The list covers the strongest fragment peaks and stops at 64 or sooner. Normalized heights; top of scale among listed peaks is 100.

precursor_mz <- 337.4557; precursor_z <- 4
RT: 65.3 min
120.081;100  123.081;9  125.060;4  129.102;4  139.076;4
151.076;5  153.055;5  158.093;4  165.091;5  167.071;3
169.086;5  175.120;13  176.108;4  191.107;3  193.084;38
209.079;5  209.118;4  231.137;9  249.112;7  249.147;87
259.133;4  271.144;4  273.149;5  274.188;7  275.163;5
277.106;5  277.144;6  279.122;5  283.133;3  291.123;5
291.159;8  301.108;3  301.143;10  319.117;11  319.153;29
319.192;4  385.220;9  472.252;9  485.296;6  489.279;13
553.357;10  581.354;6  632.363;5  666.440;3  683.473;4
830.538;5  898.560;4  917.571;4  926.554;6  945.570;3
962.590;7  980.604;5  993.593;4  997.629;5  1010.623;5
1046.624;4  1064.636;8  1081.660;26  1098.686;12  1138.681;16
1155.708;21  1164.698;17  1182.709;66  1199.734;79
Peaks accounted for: 175.120 -> y1 +R, 274.188 -> y2 +V, 489.279 -> y4 +SQ, 1098.686 -> y9, 1199.734 -> y10 +T, 632.363 -> b5, 945.570 -> b8 +LLS, 158.093 -> y1-NH3, 385.220 -> y3-NH3, 472.252 -> y4-NH3, 1010.623 -> y8-NH3, 1081.660 -> y9-NH3, 1182.709 -> y10-NH3, 917.571 -> a8, 485.296 -> internal-TARR, 120.081 -> imm(F)
Rank 1: FTARRLLSQVR - 99%
PTMs: none
Molecular formula: C59H103N21O15
Calculated mass: 1345.7943 Da
Precursor error: -0.4 ppm
Intensity explained: 45%
Bond coverage: 7 of 10
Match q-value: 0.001
Organism: Homo sapiens
Measured neutral mass: 1345.794 Da

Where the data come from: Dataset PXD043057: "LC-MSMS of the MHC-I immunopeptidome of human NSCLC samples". Taxon: Homo sapiens. Recorded for this sample: material: lung tumor tissue; clinical group: non-small cell lung carcinoma; extract: MHC class I immunoprecipitation (W6/32), eluted peptides. Protease: none. Data were collected on orbitrap.